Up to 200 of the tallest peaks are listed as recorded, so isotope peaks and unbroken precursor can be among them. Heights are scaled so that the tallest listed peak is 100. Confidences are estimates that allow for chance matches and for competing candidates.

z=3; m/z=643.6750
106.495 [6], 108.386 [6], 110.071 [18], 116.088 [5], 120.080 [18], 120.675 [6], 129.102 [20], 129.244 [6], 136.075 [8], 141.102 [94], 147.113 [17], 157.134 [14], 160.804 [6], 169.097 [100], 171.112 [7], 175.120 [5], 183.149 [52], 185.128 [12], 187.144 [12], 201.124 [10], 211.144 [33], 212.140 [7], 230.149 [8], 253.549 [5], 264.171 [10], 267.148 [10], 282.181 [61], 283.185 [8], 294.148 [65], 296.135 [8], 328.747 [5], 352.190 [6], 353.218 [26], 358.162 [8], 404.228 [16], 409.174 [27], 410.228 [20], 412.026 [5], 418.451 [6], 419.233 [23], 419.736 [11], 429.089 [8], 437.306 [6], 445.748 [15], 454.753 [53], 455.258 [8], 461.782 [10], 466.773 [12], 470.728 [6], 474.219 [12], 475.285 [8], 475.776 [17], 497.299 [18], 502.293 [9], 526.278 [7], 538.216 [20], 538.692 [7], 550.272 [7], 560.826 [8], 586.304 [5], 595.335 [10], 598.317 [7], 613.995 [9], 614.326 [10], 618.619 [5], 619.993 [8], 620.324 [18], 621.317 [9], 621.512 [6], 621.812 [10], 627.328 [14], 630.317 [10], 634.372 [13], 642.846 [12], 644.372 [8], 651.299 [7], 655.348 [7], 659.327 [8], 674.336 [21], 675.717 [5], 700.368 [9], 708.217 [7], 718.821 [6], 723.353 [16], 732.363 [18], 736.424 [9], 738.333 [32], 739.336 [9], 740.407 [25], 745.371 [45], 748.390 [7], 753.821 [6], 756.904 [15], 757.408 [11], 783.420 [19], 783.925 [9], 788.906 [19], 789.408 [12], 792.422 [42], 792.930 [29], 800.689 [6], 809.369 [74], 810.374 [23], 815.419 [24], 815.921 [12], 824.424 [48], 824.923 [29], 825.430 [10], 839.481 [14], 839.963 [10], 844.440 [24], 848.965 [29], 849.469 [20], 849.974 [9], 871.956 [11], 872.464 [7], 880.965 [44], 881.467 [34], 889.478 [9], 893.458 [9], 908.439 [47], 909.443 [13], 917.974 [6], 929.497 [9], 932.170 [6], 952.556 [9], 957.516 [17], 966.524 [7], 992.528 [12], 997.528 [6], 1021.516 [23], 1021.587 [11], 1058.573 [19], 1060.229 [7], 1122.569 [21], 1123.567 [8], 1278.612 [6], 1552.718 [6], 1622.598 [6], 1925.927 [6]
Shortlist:
#1 APLALFGHTLVASLEDM(+15.99)K - 99%
Share of listed intensity explained: 72%
Bonds covered: 16 of 17
From protein: Microtubule-associated protein 2 (MAP2, P11137)
Protein's organism: Homo sapiens
Observed mass: 1928.003 Da
Peaks accounted for: 110.071 (Imm-H); 120.080 (Imm-F); 129.102 (y1-H2O); 141.102 (a2); 147.113 (y1); 157.134 (internal-LA-CO); 169.097 (b2); 171.112 (internal-VA); 183.149 (internal-PL-CO); 185.128 (internal-LA); 201.124 (internal-SL); 211.144 (internal-PL); 230.149 (y2-CH4SO); 264.171 (b3-H2O); 282.181 (b3); 283.185 (b3 iso1); 294.148 (y2); 296.135 (internal-GHT); 353.218 (b4); 358.162 (internal-LED); 404.228 (b8²⁺); 409.174 (y3); 445.748 (b9-H2O²⁺); 454.753 (b9²⁺); 455.258 (b9²⁺ iso1); 474.219 (y4-CH4SO); 502.293 (b10-H2O²⁺); 538.216 (y4); 560.826 (b11²⁺); 598.317 (y11-CH4SO²⁺); 619.993 (y17³⁺); 621.317 (y11-H2O²⁺); 630.317 (y11²⁺); 651.299 (y5); 674.336 (y6-CH4SO); 700.368 (y13-CH4SO²⁺); 723.353 (y13-H2O²⁺); 732.363 (y13²⁺); 738.333 (y6); 739.336 (y6 iso1); 745.371 (y7-CH4SO); 756.904 (y14-CH4SO²⁺); 757.408 (y14-CH4SO²⁺ iso1); 788.906 (y14²⁺); 789.408 (y14²⁺ iso1); 792.422 (y15-CH4SO²⁺); 792.930 (y15-CH4SO²⁺ iso1); 809.369 (y7); 810.374 (y7 iso1); 815.419 (y15-H2O²⁺); 815.921 (y15-H2O²⁺ iso1); 824.424 (y15²⁺); 824.923 (y15²⁺ iso1); 825.430 (y15²⁺ iso2); 844.440 (y8-CH4SO); 848.965 (y16-CH4SO²⁺); 849.469 (y16-CH4SO²⁺ iso1); 849.974 (y16-CH4SO²⁺ iso2); 871.956 (y16-H2O²⁺); 872.464 (y16-H2O²⁺ iso1); 880.965 (y16²⁺); 881.467 (y16²⁺ iso1); 908.439 (y8); 909.443 (y8 iso1); 929.497 (y17²⁺); 1021.516 (y9); 1021.587 (b10); 1058.573 (y10-CH4SO); 1122.569 (y10); 1123.567 (y10 iso1)

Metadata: The material is from Homo sapiens. Conditions of this sample: clinical group: histologically normal; time: fetal; material: brain; extract: SDS-PAGE gel protein fractionation; method: gel fractionation, LTQ Orbitrap Velos; fraction: 05. Digested with trypsin. Fragmentation mode: HCD.